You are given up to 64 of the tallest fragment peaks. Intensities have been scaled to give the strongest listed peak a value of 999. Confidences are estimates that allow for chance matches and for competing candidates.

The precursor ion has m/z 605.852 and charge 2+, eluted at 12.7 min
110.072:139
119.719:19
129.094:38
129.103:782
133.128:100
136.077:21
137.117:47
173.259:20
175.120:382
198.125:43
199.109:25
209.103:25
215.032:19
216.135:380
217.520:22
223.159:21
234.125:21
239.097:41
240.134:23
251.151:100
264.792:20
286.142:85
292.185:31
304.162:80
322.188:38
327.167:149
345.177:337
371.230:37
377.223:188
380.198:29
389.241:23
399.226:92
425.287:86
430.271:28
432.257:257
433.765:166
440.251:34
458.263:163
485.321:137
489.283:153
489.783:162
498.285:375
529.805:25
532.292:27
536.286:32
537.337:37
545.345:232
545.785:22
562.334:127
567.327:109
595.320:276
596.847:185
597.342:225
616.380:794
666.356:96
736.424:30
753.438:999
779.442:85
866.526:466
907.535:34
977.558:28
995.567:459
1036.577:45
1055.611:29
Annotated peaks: y1 (175.120) | y2 (304.162) | y3 (432.257) | y4 (545.345) | y5 (616.380) | y6 (753.438) | y6^2 (377.223) | y7 (866.526) | y7^2 (433.765) | y8 (995.567) | y8^2 (498.285) | y9^2 (562.334) | b2 (216.135) | b3 (345.177) | b4 (458.263) | b5 (595.320) | b6 (666.356) | b7 (779.442) | b8 (907.535) | b9 (1036.577) | y8-H2O (977.558) | y8-H2O^2 (489.283) | b2-H2O (198.125) | b2-NH3 (199.109) | b3-H2O (327.167) | b4-H2O (440.251) | a5 (567.327) | precursor-H2O^2 (596.847) | precursor-NH3^2 (597.342) | int. HA (209.103) | int. LH (251.151) | int. LHA (322.188) | int. KEL (371.230) | immonium H (110.072) | y8-H2O^2 isotope (489.783)
Interpretation: SKELHAIKER (prob. 99%)
Mods: none
Theoretical neutral mass: 1209.6830 Da
Share of listed intensity explained: 80%
Cleavages seen: 9 of 9
From protein: Probable ATP-dependent RNA helicase DDX23 (DDX23, Q9BUQ8)
Location: 244-253
Species: Homo sapiens
Precursor neutral mass: 1209.689 Da
Residues whose order the peaks leave open: none

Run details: The analysed material came from Homo sapiens. Triplex SILAC-labelled cells treated with DMSO or lenalidomide; lysates digested, either anti-K-ε-GG (diGly) peptide enrichment or whole proteome; basic reversed-phase fractionation; LC-MS/MS on Q Exactive. The protease here was trypsin. Fragmentation type: HCD.